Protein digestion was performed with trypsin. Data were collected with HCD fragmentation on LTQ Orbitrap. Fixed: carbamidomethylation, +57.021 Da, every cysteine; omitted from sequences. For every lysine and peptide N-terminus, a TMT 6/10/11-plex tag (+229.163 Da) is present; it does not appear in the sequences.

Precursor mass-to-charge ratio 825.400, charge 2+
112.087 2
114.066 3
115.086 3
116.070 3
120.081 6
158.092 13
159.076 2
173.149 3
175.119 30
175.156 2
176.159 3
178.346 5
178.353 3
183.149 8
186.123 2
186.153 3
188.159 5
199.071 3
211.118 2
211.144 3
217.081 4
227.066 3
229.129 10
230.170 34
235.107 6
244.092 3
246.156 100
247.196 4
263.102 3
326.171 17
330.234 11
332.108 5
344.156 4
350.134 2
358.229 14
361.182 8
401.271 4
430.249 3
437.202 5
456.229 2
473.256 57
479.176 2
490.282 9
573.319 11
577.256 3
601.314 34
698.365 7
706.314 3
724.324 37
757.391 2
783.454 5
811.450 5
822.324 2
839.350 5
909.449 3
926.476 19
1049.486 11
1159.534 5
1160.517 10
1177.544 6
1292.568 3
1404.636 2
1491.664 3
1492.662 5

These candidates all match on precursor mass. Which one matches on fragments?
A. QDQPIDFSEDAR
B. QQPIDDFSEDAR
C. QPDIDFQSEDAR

A, namely QDQPIDFSEDAR.

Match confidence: 99%
Peaks accounted for: 246.156 -> y2+; 473.256 -> b2+; 724.324 -> y6+; 230.170 -> tag ion; 601.314 -> b3+; 175.119 -> y1+; 926.476 -> b6+; 326.171 -> int(PID); 358.229 -> b1+; 158.092 -> y1-NH3+; 573.319 -> a3+; 330.234 -> a1+; 1049.486 -> y9+; 229.129 -> y2-NH3+; 1160.517 -> y10-NH3+; 183.149 -> int(PI-CO); 361.182 -> y3+; 698.365 -> b4+; 1177.544 -> y10+; 120.081 -> imm. F; 235.107 -> int(FS); 811.450 -> b5+; 1159.534 -> y10-H2O+; 839.350 -> y7+; 332.108 -> int(SED); 783.454 -> a5+; 344.156 -> y3-NH3+; 217.081 -> int(SE); 1292.568 -> y11+; 706.314 -> y6-H2O+; 244.092 -> int(DQ); 909.449 -> b6-NH3+; 577.256 -> y5+; 263.102 -> int(DF); 211.144 -> int(PI); 199.071 -> int(SE-H2O); 112.087 -> imm. R-NH3; 479.176 -> int(DFSE); 456.229 -> b2-NH3+; 1404.636 -> b10+; 350.134 -> int(DFS); 822.324 -> y7-NH3+